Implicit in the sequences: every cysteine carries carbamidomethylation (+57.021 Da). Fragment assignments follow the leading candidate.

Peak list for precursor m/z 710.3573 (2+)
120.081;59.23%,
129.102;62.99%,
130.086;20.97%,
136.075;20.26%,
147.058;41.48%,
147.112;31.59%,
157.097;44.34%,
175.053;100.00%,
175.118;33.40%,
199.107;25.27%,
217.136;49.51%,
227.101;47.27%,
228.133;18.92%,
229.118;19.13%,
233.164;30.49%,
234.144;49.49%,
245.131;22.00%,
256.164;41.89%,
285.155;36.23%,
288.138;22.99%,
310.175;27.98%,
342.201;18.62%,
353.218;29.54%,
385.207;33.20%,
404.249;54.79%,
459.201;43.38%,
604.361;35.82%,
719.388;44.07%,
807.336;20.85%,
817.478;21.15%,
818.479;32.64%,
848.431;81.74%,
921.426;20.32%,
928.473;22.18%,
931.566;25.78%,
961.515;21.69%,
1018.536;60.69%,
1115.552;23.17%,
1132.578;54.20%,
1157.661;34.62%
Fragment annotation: 129.102 (y1-H2O), 130.086 (y1-NH3), 147.058 (a1), 147.112 (y1), 175.053 (b1), 228.133 (internal LN), 234.144 (y2), 285.155 (internal LNG), 288.138 (b2), 404.249 (y4), 459.201 (b4), 604.361 (y6), 719.388 (y7), 848.431 (y8), 961.515 (y9), 1018.536 (y10), 1115.552 (y11-NH3), 1132.578 (y11)
Call: [+43.0058]-MLNGLEDSIGLSK, probability 0.99
PTMs: carbamylation on the N-terminus
Protein: Leucine-rich PPR motif-containing protein, mitochondrial (LRPPRC, P42704)
Residues: 1164-1176
Organism: Homo sapiens

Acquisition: The sample material stems from Homo sapiens. Recorded for this sample: run type: fraction series; strain: HEK293; material: cells; dose: 1 mg peptide; fraction: 01. Peptides were produced with trypsin as the protease. The spectra were recorded with HCD fragmentation.